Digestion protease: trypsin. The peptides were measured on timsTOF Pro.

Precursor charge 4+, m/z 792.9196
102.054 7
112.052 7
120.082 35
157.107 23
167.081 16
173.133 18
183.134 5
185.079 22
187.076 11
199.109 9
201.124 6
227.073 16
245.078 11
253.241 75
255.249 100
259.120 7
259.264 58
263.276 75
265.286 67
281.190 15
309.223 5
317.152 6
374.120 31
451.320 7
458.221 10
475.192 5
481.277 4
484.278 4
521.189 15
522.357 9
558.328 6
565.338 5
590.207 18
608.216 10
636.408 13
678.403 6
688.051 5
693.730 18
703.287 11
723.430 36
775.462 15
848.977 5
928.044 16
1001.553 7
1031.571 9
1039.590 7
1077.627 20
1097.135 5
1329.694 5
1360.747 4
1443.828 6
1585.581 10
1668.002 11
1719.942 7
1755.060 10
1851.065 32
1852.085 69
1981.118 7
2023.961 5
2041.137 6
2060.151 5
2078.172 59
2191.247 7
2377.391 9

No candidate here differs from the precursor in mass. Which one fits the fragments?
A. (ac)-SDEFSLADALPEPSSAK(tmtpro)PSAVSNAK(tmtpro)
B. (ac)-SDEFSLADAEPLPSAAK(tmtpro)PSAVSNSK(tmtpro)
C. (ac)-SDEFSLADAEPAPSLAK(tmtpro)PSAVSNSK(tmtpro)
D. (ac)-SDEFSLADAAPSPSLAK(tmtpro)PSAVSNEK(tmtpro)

(A)
Match counts for b and y ions: 16 for A, 9 for B, 6 for C and 6 for D.

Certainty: 0.99
Peak labels:
451.320	y1
522.357	y2
636.408	y3
723.430	y4
1077.627	y8
1668.002	y11
1755.060	y12
1852.085	y13
1981.118	y14
2078.172	y15
1039.590	y15++
2191.247	y16
245.078	b2
374.120	b3
521.189	b4
608.216	b5
2060.151	y15-H2O
590.207	b5-H2O
703.287	b6-H2O
102.054	a1
775.462	int. PSSAK(tmtpro)
120.082	imm(F)